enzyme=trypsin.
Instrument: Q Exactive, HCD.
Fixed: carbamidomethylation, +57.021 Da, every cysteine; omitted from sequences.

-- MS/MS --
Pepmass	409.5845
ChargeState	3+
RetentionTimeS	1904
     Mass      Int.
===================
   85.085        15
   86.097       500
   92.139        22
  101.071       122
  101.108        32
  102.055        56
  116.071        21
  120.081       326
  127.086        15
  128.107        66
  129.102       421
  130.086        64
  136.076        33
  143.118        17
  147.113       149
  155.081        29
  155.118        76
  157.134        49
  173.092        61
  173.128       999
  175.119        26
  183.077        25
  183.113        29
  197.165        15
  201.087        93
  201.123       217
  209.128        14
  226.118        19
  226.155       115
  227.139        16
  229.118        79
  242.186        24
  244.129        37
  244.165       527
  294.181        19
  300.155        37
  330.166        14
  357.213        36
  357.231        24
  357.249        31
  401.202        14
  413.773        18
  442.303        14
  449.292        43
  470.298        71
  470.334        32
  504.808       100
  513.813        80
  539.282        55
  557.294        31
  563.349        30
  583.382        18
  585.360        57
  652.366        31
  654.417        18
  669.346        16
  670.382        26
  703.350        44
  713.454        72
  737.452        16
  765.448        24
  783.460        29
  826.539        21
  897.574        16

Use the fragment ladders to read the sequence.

The precursor sits at m/z 409.5845 with charge 3+, so the neutral mass is 1225.732 Da.

The y series goes from the C-terminus, and its starting value is water plus a proton (19.018):
y1 147.113: +128.095 = K
y2 244.165: +97.052 = P
y3 357.249: +113.084 = L/I
y4 470.334: +113.085 = L/I
y5 585.360: +115.026 = D
y6 713.454: +128.094 = K
y7 826.539: +113.085 = L/I
y8 897.574: +71.035 = A
MH+ exceeds the last y ion by 329.16, corresponding to a stretch that the mass alone does not identify

Beginning at a proton (1.007), read the b ions from the N-terminus:
b2 201.123: +200.116 = possibly L/I + S, or T + V (order not shown)
b3 330.166: +129.043 = E
b4 401.202: +71.036 = A

That gives [200.116]EALKDLLPK; these steps do not settle the rest. L stands for leucine or isoleucine, which have the same mass.

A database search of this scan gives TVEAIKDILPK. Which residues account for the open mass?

Gap 200.116 -> TV (200.116)
Its calculated mass is 1225.728 Da, and the precursor gives 1225.732.

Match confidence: 99%
Peak annotations: immonium L/I = 86.097, immonium K = 101.108, immonium E = 102.055, y1-H2O = 129.102, y1-NH3 = 130.086, y1 = 147.113, int(EA-CO) = 173.092, a2 = 173.128, int(EA-H2O) = 183.077, b2-H2O = 183.113, int(EA) = 201.087, b2 = 201.123, y2-H2O = 226.155, y2-NH3 = 227.139, int(VE) = 229.118, int(IK) = 242.186, int(KD) = 244.129, y2 = 244.165, int(VEA) = 300.155, b3 = 330.166, int(IKD) = 357.213, y6++ = 357.231, y3 = 357.249, b4 = 401.202, y7++ = 413.773, y8++ = 449.292, int(IKDI) = 470.298, y4 = 470.334, y9-H2O++ = 504.808, y9++ = 513.813, y10++ = 563.349, y5 = 585.360, y6 = 713.454, y7 = 826.539, y8 = 897.574